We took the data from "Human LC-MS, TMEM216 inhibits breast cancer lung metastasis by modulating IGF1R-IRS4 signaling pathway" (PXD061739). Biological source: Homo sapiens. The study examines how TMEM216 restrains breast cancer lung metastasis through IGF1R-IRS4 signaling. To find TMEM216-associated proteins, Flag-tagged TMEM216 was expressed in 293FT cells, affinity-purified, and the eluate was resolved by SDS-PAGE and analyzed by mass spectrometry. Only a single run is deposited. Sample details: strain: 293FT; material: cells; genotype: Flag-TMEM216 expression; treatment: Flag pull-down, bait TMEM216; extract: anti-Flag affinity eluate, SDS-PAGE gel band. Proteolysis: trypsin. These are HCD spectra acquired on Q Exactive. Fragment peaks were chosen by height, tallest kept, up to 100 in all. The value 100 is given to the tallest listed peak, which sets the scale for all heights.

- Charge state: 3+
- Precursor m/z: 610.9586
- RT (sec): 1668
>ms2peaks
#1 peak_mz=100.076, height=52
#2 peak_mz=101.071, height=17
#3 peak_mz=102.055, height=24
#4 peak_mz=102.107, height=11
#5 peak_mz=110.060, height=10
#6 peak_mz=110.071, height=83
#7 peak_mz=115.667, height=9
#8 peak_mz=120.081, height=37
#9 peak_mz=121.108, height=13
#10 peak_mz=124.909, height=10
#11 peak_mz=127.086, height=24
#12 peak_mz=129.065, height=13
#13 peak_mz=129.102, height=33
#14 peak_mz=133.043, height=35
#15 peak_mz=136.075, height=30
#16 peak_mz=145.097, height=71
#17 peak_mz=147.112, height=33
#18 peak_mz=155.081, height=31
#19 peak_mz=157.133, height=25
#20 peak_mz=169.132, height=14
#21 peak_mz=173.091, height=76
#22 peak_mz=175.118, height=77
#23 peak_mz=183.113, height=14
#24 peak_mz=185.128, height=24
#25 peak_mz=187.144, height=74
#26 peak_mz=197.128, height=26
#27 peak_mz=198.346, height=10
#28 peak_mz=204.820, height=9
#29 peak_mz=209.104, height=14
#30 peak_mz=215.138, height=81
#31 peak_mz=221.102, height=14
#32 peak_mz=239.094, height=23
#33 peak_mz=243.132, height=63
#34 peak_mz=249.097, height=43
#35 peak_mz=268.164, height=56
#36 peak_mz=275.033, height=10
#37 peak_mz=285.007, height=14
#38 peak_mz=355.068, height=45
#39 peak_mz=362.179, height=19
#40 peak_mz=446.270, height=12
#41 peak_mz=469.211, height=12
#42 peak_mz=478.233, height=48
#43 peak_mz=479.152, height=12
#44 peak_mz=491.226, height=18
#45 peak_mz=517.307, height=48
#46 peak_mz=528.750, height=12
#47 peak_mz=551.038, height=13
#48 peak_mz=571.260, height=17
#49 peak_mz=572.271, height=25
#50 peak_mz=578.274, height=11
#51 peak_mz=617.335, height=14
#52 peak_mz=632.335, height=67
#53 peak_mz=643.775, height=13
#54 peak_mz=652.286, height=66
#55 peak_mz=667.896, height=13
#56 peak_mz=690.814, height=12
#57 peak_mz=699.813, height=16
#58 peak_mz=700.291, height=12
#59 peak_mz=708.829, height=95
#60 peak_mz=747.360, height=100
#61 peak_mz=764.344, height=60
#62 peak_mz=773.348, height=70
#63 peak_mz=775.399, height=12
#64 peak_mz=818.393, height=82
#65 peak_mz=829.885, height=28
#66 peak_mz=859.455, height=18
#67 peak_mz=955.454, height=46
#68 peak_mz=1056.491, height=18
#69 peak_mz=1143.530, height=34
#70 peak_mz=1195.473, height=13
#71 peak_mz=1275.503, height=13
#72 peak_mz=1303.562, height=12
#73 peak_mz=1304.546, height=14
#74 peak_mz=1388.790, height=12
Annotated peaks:
747.360,y7
708.829,y13^2
110.071,imm(H)
818.393,y8
215.138,TI internal
175.118,y1
173.091,b2
187.144,TI-28 internal
145.097,a2
773.348,y14^2
632.335,y6
652.286,y12^2
243.132,IE internal
764.344,y14-18^2
268.164,b3-18
517.307,y5
478.233,y9^2
955.454,y9
133.043,imm(C(cam))
1143.530,y11
155.081,b2-18
829.885,y15^2
197.128,TI-18 internal
572.271,y11^2
157.133,AL-28 internal
185.128,AL internal
102.055,imm(E)
1056.491,y10
209.104,HA internal
643.775,y12-17^2
528.750,y10^2
1303.562,y12
446.270,y4
Peptide: ATIELC[+57.0215]STHAN[+0.9840]DASALR
P(correct): 0.99
PTMs: carbamidomethylation on C6 and deamidation on N11; Mass error: -2.1 ppm; Bonds covered: 13 of 16; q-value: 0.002; Protein: Exportin-2 (CSE1L, P55060); Protein positions: 190-206; Protein's organism: Homo sapiens; Precursor neutral mass: 1829.854 Da; Order not shown by the fragments: A1-T2, S14-L16